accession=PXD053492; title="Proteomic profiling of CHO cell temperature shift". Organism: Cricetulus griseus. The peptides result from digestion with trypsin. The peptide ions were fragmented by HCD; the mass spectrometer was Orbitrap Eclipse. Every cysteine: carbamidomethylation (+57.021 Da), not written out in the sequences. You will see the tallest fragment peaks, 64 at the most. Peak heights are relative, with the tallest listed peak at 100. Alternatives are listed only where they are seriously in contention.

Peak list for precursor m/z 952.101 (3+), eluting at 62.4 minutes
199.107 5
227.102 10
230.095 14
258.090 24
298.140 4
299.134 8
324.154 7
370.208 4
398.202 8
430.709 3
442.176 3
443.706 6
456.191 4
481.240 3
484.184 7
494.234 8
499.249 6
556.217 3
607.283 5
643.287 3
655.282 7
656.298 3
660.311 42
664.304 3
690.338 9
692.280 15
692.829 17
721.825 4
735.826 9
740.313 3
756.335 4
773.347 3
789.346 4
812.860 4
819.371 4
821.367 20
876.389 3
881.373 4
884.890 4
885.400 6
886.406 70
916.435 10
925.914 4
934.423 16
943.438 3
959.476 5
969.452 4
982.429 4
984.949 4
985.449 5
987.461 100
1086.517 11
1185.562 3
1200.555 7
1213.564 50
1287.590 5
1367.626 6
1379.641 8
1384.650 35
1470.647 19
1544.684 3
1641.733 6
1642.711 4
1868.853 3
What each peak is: 660.311 y5, 886.406 y7 +PE, 443.706 y7^2, 1086.517 y9 +VT, 1200.555 y10 +N, 1287.590 y11 +S, 1384.650 y12 +P, 692.829 y12^2, 1544.684 y13 +C, 1641.733 y14 +P, 821.367 y14^2, 298.140 b3 +APE, 692.280 b6 +PCH, 987.461 b9 +PVV, 494.234 b9^2, 1213.564 b11 +PE, 607.283 b11^2, 1470.647 b13 +PC, 735.826 b13^2, 884.890 b16^2 +PSN, 934.423 b17^2 +V, 984.949 b18^2 +T, 643.287 y5-NH3, 1367.626 y12-NH3, 812.860 y14-NH3^2, 969.452 b9-H2O, 925.914 b17-NH3^2, 959.476 a9, 1185.562 a11, 199.107 internal TP, 227.102 internal PE, 230.095 internal PC-CO, 258.090 internal PC, 299.134 internal PSN, 324.154 internal PEP, 398.202 internal PSNV, 442.176 internal PCPS, 484.184 internal PEPC, 499.249 internal PSNVT, 556.217 internal PCPSN, 655.282 internal PCPSNV, 690.338 internal PCHPVV, 885.400 b16^2 M+1, 985.449 b18^2 M+1
Match: APEPCHPVVPEPCPSNVTPEPCQQK
Reliability: 99%
Close rivals: n/a
Calculated monoisotopic mass: 2853.2884 Da; Bonds covered: 12 of 24; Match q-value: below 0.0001; Observed mass: 2853.281 Da; Residues whose order the peaks leave open: A1-E3, P4-H6, P7-V9, P10-E11, P19-E20, P21-K25